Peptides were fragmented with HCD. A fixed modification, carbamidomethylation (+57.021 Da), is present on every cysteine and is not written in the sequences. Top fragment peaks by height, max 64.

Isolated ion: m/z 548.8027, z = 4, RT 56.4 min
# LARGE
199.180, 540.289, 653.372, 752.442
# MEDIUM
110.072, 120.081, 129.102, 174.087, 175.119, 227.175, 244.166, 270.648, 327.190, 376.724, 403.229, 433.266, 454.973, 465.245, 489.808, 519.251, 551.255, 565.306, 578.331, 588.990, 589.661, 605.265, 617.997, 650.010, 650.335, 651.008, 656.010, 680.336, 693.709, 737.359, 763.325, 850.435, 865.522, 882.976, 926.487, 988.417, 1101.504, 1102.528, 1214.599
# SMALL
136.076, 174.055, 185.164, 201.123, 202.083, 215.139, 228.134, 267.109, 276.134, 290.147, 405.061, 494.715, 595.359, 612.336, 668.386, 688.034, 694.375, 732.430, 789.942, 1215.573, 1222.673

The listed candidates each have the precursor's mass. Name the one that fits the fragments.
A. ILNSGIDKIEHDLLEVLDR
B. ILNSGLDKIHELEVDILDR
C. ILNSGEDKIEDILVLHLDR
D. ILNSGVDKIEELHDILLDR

C, which is ILNSGEDKIEDILVLHLDR. The matched b and y ions number 10 for A, 10 for B, 24 for C and 10 for D.

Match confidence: firm, 99%
Fragment matches: 653.37 -> y5 | 199.18 -> a2 | 540.29 -> y4 | 752.44 -> y6 | 656.01 -> y17+++ | 175.12 -> y1 | 865.52 -> y7 | 227.18 -> b2 | 618.00 -> y16+++ | 110.07 -> immonium H | 270.65 -> y4++ | 403.23 -> y3 | 693.71 -> y18+++ | 327.19 -> y5++ | 588.99 -> y15+++ | 433.27 -> y7++ | 882.98 -> y15++ | 1214.60 -> b11 | 489.81 -> y8++ | 926.49 -> y16++ | 174.09 -> internal NS-CO | 376.72 -> y6++ | 1222.67 -> y10 | 228.13 -> internal LN | 789.94 -> y13++ | 668.39 -> y11++ | 732.43 -> y12++ | 290.15 -> y2 | 202.08 -> internal NS